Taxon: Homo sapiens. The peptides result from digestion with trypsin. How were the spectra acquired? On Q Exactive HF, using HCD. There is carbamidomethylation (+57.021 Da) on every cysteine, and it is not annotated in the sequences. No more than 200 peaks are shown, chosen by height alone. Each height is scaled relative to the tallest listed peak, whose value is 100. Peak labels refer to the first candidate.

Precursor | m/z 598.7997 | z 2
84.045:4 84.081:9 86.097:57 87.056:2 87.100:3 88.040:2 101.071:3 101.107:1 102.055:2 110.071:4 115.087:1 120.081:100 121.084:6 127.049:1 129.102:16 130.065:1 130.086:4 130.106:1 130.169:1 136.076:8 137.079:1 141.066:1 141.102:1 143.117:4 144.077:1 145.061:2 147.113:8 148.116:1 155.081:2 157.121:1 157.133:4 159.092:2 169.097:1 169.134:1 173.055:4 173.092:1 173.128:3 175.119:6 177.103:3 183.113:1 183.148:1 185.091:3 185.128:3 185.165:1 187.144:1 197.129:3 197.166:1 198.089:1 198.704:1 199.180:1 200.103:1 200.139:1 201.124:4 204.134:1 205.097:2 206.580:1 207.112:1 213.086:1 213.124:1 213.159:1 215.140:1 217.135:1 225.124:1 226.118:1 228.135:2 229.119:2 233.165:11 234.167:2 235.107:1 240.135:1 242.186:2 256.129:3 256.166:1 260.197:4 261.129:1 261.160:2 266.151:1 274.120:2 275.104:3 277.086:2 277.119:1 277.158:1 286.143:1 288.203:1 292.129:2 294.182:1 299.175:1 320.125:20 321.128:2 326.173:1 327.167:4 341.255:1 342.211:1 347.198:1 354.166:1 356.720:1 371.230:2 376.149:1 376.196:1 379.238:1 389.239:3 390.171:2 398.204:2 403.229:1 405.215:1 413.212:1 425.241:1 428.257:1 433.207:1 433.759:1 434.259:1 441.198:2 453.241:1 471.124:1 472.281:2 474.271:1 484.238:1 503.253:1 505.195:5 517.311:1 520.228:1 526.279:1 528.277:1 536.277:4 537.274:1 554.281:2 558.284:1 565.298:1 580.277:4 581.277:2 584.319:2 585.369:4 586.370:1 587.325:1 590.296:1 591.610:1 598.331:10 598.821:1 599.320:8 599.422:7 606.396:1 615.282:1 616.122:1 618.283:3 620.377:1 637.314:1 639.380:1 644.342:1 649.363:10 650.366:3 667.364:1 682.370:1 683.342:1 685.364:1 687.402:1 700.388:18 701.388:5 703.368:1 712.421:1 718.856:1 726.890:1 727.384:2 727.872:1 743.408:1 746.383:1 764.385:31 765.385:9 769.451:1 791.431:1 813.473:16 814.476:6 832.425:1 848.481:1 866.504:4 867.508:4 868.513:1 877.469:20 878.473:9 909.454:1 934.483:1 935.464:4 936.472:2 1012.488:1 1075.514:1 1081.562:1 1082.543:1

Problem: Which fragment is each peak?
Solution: immonium E-H2O = 84.045, immonium K-NH3 = 84.081, immonium L/I = 86.097, immonium L/I isotope = 87.100, a1+ = 88.040, immonium K = 101.107, immonium E = 102.055, immonium F = 120.081, immonium F isotope = 121.084, y1-H2O+ = 129.102, y1-NH3+ = 130.086, y1-H2O+ isotope = 130.106, a2+ = 145.061, y1+ = 147.113, y1+ isotope = 148.116, b2+ = 173.055, internal GF-CO = 177.103, internal ID-CO = 201.124, internal GF = 205.097, internal ID = 229.119, internal FI-CO = 233.165, internal FI-CO isotope = 234.167, y2-H2O+ = 242.186, y2+ = 260.197, internal FI = 261.160, internal M[+15.9949]E = 277.086, a3+ = 292.129, b3+ = 320.125, b3+ isotope = 321.128, y3-H2O+ = 371.230, y3+ = 389.239, internal LM[+15.9949]E = 390.171, a4+ = 405.215, b4+ = 433.207, internal LM[+15.9949]EL = 503.253, internal DLM[+15.9949]E = 505.195, y4+ = 536.277, y5+ = 649.363, y5+ isotope = 650.366, y6-CH4SO+ = 700.388, y6-CH4SO+ isotope = 701.388, y6+ = 764.385, y6+ isotope = 765.385, y7-CH4SO+ = 813.473, y7-CH4SO+ isotope = 814.476, y7+ = 877.469, y7+ isotope = 878.473, y9+ = 1081.562

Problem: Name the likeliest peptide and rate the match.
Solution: DGFIDLM[+15.9949]ELK
Assignment confidence: secure, 99%

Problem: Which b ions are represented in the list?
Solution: b2, b3 and b4.

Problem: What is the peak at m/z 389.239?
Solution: m/z 389.239 corresponds to y3+, i.e. the last 3 residues (ELK), charge 1+.